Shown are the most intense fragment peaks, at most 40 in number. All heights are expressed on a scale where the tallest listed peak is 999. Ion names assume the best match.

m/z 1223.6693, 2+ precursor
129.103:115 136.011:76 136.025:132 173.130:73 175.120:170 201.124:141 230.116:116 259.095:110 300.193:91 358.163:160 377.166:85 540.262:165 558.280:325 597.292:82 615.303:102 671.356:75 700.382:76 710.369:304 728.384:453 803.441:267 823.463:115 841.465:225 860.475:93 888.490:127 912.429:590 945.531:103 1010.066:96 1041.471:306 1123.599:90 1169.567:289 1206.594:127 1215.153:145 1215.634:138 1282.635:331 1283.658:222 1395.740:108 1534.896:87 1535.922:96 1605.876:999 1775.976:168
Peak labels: 1605.876 (y14) | 912.429 (y8) | 728.384 (b7) | 558.280 (b5) | 1041.471 (y9) | 710.369 (b7-H2O) | 1169.567 (y10) | 803.441 (y14++) | 841.465 (b8) | 175.120 (y1) | 1775.976 (y16) | 540.262 (y4) | 358.163 (int VEE) | 1215.153 (precursor-NH3++) | 201.124 (b2) | 888.490 (y16++) | 823.463 (b8-H2O) | 259.095 (int EE) | 1395.740 (y12) | 945.531 (b18-NH3++) | 300.193 (b3) | 671.356 (b6) | 173.130 (a2)
Top hit: SIVEEIGLPLILKEPSTSFSMR
Estimated confidence: uncertain
Runners-up: SIVEELGLPLILKEPSTSFSMR (uncertain)
I/L variants: identical fragment masses.
Measured neutral mass: 2445.324 Da

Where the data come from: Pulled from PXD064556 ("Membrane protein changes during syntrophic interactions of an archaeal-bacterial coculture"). Organisms in this study: Nitratidesulfovibrio vulgaris str. Hildenborough and Methanococcus maripaludis S2. Stationary-phase cells pelleted, washed, sonicated in Tris; 100 µg protein reduced, alkylated and trypsin-digested by protein aggregation capture; peptides analysed by EASY nanoLC1000 with Orbitrap Exploris 480 MS/MS, label-free. Recorded for this sample: treatment: monoculture; material: whole cells; medium: CCMA medium, anaerobic, 37 °C; time: stationary phase. Proteins were digested with trypsin. Peptides were fragmented with HCD and the spectra were recorded on Orbitrap Exploris 480.